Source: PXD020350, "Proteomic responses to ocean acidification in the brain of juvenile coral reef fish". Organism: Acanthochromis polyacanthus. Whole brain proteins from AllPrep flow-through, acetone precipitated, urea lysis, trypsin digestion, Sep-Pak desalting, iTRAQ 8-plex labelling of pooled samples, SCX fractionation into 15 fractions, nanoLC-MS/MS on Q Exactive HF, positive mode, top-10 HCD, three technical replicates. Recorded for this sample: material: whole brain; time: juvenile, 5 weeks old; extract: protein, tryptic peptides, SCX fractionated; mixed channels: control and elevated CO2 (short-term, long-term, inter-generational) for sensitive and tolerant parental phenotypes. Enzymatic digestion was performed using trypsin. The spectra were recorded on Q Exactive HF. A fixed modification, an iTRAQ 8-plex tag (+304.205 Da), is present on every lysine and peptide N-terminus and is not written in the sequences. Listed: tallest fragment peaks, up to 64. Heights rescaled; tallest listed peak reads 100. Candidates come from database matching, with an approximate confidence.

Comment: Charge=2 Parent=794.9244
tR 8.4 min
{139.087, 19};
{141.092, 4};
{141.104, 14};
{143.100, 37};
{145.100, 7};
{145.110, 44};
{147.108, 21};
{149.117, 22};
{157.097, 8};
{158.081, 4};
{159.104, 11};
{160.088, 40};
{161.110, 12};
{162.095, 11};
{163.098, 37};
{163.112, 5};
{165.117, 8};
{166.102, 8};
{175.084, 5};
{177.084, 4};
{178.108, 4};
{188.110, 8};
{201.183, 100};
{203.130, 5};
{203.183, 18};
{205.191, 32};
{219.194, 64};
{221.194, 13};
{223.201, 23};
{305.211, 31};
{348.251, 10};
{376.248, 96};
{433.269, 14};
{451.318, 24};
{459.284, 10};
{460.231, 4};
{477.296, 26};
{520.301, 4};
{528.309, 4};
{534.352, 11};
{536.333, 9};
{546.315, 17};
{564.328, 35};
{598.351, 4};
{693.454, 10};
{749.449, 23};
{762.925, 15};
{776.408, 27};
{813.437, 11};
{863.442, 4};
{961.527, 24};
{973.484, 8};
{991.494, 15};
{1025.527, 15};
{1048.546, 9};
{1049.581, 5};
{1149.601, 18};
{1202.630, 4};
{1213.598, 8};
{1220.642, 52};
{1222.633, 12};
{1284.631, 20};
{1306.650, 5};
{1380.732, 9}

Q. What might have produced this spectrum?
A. ATSPDSQM(ox)K
Match confidence: very high, 99%
Competing matches: nothing close

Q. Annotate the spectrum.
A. [(305.211, "tag ion"), (348.251, "a1"), (376.248, "b1"), (451.318, "y1"), (459.284, "b2-H2O"), (477.296, "b2"), (534.352, "y2-CH4SO"), (536.333, "a3"), (546.315, "b3-H2O"), (564.328, "b3"), (598.351, "y2"), (762.925, "precursor-CH4SO^2+"), (776.408, "b5"), (813.437, "y4"), (863.442, "b6"), (961.527, "y6-CH4SO"), (973.484, "b7-H2O"), (991.494, "b7"), (1025.527, "y6"), (1149.601, "y8-CH4SO"), (1213.598, "y8")]

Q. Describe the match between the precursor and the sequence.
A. From the calculated m/z, 794.9267, an error of -2.9 ppm follows.